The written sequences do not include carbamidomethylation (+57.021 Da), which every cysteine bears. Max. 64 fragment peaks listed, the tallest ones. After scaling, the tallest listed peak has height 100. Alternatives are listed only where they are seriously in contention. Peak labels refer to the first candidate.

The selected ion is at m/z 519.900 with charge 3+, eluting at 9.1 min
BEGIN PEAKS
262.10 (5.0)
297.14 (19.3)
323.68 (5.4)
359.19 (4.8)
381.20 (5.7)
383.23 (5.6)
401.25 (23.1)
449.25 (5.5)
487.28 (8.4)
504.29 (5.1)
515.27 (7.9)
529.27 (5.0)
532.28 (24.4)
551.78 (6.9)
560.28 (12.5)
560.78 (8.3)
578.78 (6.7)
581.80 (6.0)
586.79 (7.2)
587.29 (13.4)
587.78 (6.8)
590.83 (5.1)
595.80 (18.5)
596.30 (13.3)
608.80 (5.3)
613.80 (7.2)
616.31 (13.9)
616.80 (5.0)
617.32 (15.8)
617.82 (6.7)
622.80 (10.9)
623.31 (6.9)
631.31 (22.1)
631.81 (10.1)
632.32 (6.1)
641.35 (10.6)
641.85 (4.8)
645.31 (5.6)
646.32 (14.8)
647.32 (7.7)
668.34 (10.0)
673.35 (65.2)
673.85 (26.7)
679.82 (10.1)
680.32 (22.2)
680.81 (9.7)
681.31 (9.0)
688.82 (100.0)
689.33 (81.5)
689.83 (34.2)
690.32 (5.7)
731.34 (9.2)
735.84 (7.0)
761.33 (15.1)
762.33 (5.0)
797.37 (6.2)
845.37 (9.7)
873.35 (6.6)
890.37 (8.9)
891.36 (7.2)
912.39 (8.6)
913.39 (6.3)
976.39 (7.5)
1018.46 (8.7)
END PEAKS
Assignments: y2 at 297.14, y6 at 668.34, y7 at 797.37, y8 at 912.39, y13 2+ at 735.84, b4 at 401.25, b5 at 532.28, b6 at 646.32, b6 2+ at 323.68, b7 at 761.33, b7 2+ at 381.20, b8 at 890.37, b9 at 1018.46, b10 2+ at 560.28, b11 2+ at 595.80, b12 2+ at 631.31, b13 2+ at 688.82, b4-H2O at 383.23, b5-NH3 at 515.27, b8-NH3 at 873.35, b11-H2O 2+ at 586.79, b13-H2O 2+ at 679.82, a5 at 504.29, b6 M+1 at 647.32, b7 M+1 at 762.33, y8 M+1 at 913.39
What it could be:
  SGKQMNDEKTAADY | almost certain, 99%
Modifications: none; Elemental formula: C63H100N18O26S; Monoisotopic mass: 1556.6777 Da; Bonds covered: 11 of 13; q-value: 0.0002; Taxon: Homo sapiens; Residues whose order the peaks leave open: G2-Q4

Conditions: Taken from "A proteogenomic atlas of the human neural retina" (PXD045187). The biological material was derived from Homo sapiens. The proteins were cleaved with chymotrypsin. Data acquired on timsTOF Pro 2. Fragment m/z values are accurate only to about 0.5.